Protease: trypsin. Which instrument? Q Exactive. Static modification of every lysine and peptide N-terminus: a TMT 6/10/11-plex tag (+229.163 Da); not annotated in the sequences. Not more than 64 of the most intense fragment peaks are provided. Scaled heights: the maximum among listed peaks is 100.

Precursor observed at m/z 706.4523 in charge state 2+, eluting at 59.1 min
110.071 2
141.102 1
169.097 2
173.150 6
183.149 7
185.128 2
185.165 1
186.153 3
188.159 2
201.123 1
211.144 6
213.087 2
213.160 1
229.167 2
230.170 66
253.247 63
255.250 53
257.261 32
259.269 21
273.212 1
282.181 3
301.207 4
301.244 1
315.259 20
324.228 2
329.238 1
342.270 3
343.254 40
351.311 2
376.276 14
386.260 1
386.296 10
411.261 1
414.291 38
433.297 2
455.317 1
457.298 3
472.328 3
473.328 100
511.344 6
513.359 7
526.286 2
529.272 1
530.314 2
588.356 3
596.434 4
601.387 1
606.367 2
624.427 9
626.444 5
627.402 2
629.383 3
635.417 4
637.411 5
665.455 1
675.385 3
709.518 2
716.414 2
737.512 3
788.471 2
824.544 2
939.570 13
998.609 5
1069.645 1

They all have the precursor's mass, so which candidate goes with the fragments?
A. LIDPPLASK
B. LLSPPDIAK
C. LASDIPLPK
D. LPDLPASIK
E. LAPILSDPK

Option: E; peptide: LAPILSDPK. Matched ions (b and y): 3 for A, 3 for B, 7 for C, 3 for D and 14 for E.

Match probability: 0.99
Ion assignments:
mz,ion
376.276,y1
473.328,y2
588.356,y3
675.385,y4
788.471,y5
998.609,y7
1069.645,y8
343.254,b1
414.291,b2
511.344,b3
624.427,b4
737.512,b5
824.544,b6
939.570,b7
455.317,y2-18
315.259,a1
386.296,a2
596.434,a4
709.518,a5
141.102,internal AP-28
169.097,internal AP
183.149,internal PI-28
201.123,internal LS
211.144,internal PI
213.087,internal DP
282.181,internal API
324.228,internal PIL
411.261,internal PILS
526.286,internal PILSD
230.170,intact tag